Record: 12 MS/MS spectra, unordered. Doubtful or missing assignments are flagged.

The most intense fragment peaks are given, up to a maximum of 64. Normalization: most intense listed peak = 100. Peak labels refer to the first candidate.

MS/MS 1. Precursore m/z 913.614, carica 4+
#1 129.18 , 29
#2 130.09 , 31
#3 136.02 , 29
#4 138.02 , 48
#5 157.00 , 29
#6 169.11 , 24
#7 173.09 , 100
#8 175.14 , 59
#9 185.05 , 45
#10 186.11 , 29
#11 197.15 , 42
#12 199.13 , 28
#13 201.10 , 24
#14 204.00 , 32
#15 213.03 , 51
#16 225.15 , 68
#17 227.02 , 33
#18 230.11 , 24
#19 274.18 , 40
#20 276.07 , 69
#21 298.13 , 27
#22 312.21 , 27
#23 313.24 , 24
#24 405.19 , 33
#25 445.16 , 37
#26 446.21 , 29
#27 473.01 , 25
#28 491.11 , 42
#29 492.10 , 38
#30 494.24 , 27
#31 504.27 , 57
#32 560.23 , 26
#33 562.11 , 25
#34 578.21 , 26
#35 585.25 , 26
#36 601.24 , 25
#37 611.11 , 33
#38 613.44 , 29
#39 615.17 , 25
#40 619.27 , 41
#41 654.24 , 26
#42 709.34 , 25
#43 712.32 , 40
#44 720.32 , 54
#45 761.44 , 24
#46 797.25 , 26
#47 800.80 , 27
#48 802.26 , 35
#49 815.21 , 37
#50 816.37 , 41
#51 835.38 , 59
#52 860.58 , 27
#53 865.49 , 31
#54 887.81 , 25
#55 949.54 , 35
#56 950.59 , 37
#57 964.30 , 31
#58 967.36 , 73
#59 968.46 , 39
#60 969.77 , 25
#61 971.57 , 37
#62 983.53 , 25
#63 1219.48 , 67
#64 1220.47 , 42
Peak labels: no assignments
Possible identities: no reliable match

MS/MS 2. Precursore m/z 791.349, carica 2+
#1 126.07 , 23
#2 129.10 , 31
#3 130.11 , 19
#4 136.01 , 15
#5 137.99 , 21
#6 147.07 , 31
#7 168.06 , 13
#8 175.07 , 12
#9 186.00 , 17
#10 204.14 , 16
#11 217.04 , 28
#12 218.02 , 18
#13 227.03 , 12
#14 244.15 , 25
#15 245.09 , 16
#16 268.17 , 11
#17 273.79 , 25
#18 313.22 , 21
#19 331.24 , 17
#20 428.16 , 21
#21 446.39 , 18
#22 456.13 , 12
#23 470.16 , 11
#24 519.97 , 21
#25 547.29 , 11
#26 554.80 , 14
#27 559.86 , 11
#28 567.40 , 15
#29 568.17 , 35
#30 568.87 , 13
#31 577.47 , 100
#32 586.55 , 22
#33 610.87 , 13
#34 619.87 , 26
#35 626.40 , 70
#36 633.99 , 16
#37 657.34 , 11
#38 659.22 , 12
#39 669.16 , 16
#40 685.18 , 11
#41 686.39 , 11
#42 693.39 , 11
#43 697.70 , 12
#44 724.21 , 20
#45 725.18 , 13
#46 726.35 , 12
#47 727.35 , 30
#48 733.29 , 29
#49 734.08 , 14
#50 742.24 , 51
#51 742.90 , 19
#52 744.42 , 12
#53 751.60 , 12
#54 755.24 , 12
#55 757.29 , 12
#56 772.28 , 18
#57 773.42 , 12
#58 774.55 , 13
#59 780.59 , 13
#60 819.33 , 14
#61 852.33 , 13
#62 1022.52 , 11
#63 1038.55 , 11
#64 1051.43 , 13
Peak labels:
y11-H3PO4++ 577.47
y11++ 626.40
p-H3PO4++ 742.24
a1 129.10
y1 147.07
b2 or y2 244.15
b3-H2O 313.22
y8-H3PO4 772.28
b3 331.24
y8-H2O 852.33
b2-NH3 227.03
Possible identities:
1. RSSFHPCT(ph)DGAVPK - 0.45
2. RSS(ph)FHPCTDGAVPK - 0.05
3. other - 0.50
The doubt is over which residue is modified.

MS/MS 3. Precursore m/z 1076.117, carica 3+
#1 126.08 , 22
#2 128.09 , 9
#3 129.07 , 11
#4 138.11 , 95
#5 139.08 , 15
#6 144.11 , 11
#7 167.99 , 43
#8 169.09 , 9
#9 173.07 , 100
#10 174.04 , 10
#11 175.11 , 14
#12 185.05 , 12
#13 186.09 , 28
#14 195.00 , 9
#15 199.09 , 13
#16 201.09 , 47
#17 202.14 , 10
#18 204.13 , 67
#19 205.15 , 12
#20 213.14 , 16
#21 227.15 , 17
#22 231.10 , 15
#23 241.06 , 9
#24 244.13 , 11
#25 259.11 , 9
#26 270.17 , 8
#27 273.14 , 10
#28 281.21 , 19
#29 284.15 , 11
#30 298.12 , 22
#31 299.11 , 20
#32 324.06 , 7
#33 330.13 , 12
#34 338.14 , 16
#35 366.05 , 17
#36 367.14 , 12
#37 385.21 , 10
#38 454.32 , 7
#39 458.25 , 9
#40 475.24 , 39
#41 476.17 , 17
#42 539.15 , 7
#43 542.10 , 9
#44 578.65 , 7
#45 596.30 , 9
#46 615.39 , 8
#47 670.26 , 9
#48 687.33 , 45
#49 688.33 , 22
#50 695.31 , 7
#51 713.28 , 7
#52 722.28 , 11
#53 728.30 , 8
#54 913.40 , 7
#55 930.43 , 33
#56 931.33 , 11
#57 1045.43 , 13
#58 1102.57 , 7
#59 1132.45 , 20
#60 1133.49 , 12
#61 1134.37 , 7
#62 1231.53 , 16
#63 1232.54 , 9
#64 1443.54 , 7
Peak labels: no assignments
Possible identities: unassigned

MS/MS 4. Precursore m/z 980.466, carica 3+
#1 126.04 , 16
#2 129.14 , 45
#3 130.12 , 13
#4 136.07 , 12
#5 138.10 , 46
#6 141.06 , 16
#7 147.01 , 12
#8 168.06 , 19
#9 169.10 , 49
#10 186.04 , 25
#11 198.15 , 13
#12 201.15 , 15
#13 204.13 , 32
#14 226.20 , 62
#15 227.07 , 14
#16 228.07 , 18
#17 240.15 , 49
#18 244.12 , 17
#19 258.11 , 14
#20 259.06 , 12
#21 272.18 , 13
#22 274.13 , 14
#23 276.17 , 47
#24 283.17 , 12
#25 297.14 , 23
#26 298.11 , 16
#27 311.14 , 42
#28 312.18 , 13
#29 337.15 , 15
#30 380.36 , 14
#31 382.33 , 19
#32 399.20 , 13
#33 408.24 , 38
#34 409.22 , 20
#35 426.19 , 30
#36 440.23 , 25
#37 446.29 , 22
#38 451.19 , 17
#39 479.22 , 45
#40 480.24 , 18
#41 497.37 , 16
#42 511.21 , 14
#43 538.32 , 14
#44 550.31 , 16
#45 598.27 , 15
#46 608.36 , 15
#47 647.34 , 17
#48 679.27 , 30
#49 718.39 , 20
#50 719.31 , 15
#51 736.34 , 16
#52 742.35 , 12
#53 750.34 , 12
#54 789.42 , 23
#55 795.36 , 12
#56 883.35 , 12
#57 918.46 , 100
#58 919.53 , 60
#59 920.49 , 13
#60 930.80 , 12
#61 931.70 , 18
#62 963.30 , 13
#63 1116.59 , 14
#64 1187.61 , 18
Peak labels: no assignments
Possible identities: not identified

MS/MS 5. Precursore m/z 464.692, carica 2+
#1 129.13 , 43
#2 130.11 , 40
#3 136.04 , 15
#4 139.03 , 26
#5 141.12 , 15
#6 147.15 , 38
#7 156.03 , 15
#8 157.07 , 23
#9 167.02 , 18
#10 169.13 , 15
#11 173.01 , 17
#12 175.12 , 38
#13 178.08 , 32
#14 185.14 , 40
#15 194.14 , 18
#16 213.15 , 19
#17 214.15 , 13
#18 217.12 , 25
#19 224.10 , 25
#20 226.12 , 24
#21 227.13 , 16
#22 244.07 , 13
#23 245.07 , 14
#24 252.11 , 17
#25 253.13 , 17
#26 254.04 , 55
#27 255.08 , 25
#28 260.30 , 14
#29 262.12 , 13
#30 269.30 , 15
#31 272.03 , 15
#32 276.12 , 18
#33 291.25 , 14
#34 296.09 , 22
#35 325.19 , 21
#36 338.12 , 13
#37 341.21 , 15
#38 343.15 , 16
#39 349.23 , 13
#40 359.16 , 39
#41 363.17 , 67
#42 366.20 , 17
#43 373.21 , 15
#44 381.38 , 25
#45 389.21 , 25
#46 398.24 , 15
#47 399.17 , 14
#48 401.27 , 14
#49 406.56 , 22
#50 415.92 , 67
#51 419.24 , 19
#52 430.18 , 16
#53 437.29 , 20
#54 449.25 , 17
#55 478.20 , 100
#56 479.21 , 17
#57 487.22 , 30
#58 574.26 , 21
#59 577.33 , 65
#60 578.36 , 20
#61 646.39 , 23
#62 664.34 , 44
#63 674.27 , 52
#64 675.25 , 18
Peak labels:
y4 478.20
p-H3PO4++ 415.92
y3 363.17
y5 577.33
b3-H3PO4 254.04
y6 664.34
y1 175.12
y7++ 381.38
y1-H2O 157.07
y5 isotope 578.36
y2 276.12
b2-H3PO4 167.02
y4 isotope 479.21
Possible identities:
1. S(ph)PSVDSTR - 0.99
Formula: C33H58N11O18P; Residues whose order the peaks leave open: none

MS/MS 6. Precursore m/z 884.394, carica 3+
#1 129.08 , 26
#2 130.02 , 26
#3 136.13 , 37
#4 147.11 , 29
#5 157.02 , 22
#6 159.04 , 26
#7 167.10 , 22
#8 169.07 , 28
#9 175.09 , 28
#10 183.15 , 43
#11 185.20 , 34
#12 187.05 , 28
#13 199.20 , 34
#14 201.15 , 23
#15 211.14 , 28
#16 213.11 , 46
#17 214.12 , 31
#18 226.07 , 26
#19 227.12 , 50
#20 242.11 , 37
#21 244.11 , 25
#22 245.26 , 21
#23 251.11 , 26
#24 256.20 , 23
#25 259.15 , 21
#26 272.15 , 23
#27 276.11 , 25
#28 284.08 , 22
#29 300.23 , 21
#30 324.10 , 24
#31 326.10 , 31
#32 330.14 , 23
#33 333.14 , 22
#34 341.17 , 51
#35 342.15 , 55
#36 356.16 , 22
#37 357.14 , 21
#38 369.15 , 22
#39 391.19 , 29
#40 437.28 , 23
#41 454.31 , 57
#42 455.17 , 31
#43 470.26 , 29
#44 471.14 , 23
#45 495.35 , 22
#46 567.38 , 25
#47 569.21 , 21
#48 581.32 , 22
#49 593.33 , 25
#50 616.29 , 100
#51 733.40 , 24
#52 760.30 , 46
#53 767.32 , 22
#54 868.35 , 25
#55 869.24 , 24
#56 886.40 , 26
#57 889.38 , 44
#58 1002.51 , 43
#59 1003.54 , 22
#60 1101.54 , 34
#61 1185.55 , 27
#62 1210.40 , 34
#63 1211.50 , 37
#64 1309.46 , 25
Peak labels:
y5 616.29
y7 760.30
y8 889.38
y9 1002.51
b12-H3PO4 1211.50
b3-H3PO4 242.11
y10 1101.54
b11 1210.40
y1 147.11
y3 391.19
y22++ 1185.55
b9-H3PO4 886.40
y1-H2O 129.08
b12 1309.46
y2 276.11
y9 isotope 1003.54
y2-NH3 259.15
Possible identities:
1. T(ph)TGSPSDEEPEVLQVLEGSPQDEK - 0.30
2. TTGSPS(ph)DEEPEVLQVLEGSPQDEK - 0.20
3. TT(ph)GSPSDEEPEVLQVLEGSPQDEK - 0.20
4. TTGS(ph)PSDEEPEVLQVLEGSPQDEK - 0.20
The doubt is over which residue is modified.

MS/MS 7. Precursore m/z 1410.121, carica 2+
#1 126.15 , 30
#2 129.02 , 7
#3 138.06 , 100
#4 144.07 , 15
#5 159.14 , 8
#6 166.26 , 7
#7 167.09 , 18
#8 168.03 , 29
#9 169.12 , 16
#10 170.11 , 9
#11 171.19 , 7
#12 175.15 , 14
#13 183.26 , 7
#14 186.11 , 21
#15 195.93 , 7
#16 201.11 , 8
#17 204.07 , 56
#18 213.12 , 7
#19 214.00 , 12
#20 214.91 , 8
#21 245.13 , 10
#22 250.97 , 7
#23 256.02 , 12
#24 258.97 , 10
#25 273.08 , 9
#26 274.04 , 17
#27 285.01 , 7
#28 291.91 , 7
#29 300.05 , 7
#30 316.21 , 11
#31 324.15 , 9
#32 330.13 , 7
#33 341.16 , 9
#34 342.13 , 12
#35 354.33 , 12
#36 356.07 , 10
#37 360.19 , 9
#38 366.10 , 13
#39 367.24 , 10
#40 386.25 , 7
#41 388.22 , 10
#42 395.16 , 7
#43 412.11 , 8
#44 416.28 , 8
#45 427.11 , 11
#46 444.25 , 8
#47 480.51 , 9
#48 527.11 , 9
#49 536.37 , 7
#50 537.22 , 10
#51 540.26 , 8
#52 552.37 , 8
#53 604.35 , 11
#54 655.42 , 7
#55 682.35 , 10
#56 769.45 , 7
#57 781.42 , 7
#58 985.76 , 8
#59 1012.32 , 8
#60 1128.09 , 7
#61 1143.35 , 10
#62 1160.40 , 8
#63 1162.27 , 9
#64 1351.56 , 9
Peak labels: no assignments
Possible identities: no confident match

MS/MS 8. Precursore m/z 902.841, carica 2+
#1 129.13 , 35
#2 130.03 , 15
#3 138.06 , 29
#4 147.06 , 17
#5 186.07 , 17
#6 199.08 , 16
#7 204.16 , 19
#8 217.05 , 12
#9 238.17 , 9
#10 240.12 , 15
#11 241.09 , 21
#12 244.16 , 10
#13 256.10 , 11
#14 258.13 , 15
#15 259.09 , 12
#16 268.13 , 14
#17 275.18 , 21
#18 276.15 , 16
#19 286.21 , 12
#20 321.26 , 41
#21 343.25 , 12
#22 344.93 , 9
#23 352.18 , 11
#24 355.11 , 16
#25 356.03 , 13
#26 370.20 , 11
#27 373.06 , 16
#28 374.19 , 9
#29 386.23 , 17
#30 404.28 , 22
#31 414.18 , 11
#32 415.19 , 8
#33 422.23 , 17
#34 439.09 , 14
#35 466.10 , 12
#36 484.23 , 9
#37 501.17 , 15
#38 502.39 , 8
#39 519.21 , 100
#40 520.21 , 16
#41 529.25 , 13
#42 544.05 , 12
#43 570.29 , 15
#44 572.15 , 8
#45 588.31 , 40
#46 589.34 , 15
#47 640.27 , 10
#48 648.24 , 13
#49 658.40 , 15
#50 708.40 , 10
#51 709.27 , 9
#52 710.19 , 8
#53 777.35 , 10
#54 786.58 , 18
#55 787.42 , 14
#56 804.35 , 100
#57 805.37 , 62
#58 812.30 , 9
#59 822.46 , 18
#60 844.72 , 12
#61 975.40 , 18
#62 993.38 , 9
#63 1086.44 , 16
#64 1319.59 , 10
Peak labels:
y4 519.21
y1-H2O 129.13
y3 404.28
b4-H2O 241.09
y2 275.18
y8-H2O 975.40
y1 147.06
y3-H2O 386.23
y4 isotope 520.21
y2-NH3 258.13
y4-H2O 501.17
y5 648.24
b5-H2O 370.20
y6 777.35
y11-H3PO4 1319.59
y8 993.38
b8 812.30
Possible identities:
1. GGGSES(ph)EQSEEEDEKK - 0.80
2. GGGSESEQS(ph)EEEDEKK - 0.15
The doubt is over which residue is modified.

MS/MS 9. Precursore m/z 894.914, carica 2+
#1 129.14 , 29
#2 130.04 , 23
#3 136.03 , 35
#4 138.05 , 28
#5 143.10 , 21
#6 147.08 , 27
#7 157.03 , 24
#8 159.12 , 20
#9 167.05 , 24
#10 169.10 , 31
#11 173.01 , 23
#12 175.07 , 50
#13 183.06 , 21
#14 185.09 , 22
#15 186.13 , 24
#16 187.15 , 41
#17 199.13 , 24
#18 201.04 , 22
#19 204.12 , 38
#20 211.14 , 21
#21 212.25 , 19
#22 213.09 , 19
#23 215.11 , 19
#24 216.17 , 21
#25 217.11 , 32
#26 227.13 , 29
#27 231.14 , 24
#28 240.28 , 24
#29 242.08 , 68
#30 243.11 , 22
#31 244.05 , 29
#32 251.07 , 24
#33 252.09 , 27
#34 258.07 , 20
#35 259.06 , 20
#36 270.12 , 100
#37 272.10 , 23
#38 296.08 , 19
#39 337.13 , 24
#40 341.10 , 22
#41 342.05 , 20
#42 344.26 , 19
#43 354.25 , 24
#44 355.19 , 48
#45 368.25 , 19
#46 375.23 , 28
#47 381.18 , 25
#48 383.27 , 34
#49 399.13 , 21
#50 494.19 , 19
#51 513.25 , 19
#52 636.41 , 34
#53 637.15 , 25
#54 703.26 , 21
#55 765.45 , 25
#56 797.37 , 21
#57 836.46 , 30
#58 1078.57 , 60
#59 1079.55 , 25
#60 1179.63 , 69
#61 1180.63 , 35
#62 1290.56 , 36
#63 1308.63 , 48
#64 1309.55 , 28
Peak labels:
b3-H3PO4 270.12
y12 1179.63
y11 1078.57
y1 175.07
y13 1308.63
y12 isotope 1180.63
b4-H3PO4 383.27
y6 636.41
y8 836.46
a2 227.13
y13 isotope 1309.55
y3 375.23
y11 isotope 1079.55
y7 765.45
b2-H3PO4 157.03
b3 368.25
Possible identities:
1. SS(ph)LIETGQGAEGGFSLR - 0.60
2. S(ph)SLIETGQGAEGGFSLR - 0.35
The doubt is over which residue is modified.

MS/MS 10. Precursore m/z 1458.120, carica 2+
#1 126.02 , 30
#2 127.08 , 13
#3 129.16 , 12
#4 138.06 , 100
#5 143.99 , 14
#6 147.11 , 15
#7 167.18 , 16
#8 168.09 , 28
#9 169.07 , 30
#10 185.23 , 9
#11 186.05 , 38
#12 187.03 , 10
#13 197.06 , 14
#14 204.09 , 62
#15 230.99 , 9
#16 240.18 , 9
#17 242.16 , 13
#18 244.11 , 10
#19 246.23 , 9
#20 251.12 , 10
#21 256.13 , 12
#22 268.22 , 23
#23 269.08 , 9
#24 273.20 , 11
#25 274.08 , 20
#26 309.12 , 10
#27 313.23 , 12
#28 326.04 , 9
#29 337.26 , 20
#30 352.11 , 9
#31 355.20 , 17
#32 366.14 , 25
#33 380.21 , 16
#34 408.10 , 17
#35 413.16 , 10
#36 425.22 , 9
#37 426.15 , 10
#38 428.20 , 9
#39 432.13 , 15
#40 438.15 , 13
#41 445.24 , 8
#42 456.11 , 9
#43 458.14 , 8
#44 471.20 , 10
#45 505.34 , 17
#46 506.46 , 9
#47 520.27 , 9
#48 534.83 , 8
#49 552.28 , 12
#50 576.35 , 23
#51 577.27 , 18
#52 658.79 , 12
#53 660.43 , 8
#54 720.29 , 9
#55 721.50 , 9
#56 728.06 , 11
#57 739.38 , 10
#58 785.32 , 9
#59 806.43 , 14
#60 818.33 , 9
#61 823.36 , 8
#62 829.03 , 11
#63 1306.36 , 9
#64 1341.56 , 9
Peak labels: no assignments
Possible identities: unidentified

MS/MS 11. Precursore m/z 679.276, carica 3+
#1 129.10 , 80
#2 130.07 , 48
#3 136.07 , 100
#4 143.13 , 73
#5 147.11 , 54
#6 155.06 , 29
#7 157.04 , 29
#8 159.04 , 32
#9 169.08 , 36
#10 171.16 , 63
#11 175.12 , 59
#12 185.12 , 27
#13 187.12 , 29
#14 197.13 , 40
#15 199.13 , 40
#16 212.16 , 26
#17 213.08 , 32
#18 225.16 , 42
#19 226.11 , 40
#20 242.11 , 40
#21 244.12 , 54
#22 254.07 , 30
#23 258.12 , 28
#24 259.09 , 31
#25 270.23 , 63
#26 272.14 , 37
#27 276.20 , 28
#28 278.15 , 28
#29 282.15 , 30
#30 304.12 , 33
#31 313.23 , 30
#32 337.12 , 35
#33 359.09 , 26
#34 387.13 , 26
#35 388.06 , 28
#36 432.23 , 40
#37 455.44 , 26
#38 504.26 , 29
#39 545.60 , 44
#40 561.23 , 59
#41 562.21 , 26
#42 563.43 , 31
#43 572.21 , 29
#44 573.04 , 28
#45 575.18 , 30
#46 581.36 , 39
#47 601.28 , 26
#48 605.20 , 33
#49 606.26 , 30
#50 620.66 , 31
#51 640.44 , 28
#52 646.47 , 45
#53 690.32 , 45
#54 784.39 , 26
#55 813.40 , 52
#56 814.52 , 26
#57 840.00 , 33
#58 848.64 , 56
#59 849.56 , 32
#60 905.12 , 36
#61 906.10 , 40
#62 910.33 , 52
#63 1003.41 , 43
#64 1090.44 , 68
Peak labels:
imm Y 136.07
a2 143.13
b2 171.16
b3 270.23
y1 175.12
y4 561.23
y14++ 848.64
p-H3PO4+++ 646.47
y5 690.32
y8-H3PO4 1003.41
y3 432.23
a3 242.11
y2 304.12
a4 313.23
b6 575.18
y1-H2O 157.04
y4 isotope 562.21
Possible identities:
1. GLVAAYSGESDS(ph)EEEQER - 0.45
2. GLVAAYSGES(ph)DSEEEQER - 0.35
3. GLVAAYS(ph)GESDSEEEQER - 0.15
The doubt is over which residue is modified.

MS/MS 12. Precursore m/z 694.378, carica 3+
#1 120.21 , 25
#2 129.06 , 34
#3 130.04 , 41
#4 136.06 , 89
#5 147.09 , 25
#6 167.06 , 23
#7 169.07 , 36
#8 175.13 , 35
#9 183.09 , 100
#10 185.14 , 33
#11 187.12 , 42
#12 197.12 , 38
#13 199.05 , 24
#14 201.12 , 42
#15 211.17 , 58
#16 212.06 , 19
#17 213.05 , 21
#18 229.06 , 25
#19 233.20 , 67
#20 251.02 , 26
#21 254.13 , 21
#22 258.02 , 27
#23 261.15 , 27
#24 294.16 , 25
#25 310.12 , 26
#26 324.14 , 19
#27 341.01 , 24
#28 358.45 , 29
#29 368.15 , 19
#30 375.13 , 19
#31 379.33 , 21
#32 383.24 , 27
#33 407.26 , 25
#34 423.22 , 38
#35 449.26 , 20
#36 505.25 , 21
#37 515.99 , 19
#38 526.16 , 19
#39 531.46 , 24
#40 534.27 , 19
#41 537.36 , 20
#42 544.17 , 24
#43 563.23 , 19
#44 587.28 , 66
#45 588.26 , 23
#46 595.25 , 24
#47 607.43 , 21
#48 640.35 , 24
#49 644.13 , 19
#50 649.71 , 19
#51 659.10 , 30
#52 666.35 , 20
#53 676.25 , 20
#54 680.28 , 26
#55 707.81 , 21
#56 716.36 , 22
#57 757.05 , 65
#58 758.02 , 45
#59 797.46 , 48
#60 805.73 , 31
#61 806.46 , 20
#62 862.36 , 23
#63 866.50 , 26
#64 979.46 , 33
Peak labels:
a2 233.20
y5 587.28
y7 797.46
y1 175.13
y14++ 805.73
y12-H3PO4++ 659.10
b2 261.15
y8-H3PO4 866.50
y5++ 294.16
y15++ or y16-H3PO4++ 862.36
y5 isotope 588.26
y12++ 707.81
Possible identities:
1. FLPLPVLSHLS(ph)PLPEVSR - 0.98
Formula: C95H154N23O27P; Residues whose order the peaks leave open: F1-L2, P3-L4, P5-V6, L7-S11, P12-L13, P14-S17

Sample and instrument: Species sampled: Mus musculus. Analysis was carried out on Orbitrap Fusion Lumos. Low-resolution MS/MS; allow 0.5 m/z on fragment masses.